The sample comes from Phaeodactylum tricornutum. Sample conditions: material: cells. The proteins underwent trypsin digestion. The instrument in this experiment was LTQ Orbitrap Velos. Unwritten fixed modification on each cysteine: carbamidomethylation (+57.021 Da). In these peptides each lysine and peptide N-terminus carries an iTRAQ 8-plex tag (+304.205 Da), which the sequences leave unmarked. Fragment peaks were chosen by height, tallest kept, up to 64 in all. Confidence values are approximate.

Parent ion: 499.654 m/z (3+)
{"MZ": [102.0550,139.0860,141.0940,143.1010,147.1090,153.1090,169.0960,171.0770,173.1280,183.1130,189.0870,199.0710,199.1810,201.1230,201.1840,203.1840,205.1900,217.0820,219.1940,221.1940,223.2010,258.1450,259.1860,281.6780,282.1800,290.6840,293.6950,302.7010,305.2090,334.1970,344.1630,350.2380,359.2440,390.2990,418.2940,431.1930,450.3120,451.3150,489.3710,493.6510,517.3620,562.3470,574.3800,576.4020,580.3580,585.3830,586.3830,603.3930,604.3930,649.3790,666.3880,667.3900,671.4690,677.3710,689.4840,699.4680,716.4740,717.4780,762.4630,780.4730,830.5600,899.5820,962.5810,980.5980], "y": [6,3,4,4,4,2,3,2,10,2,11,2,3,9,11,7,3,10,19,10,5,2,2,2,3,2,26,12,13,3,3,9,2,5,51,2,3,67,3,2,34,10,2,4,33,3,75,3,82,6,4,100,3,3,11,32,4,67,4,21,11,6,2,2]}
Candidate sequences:
1. LVSLLSEK, probability 99%
Mods: only the fixed ones; Theoretical neutral mass: 1495.9435 Da; Intensity explained: 80%; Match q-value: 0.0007; Protein match: Eukaryotic translation initiation factor 3 subunit M (PTTT1_LOCUS25310, A0A8J9S7X9); Observed mass: 1495.940 Da
Fragment ions:
E immonium	102.0550
SL-CO internal	173.1280
SL-H2O internal	183.1130
SE-CO internal	189.0870
SE-H2O internal	199.0710
SL internal	201.1230
SE internal	217.0820
y2-H2O(2+)	281.6780
y2(2+)	290.6840
cleaved tag	305.2090
y3(2+)	334.1970
a1	390.2990
b1	418.2940
y1	451.3150
a2	489.3710
parent-H2O(3+)	493.6510
b2	517.3620
y2-H2O	562.3470
a3	576.4020
y2	580.3580
b3-H2O	586.3830
b3	604.3930
y3-H2O	649.3790
y3	667.3900
a4	689.4840
b4-H2O	699.4680
b4	717.4780
y4-H2O	762.4630
y4	780.4730
b5	830.5600
b6-H2O	899.5820
y6-H2O	962.5810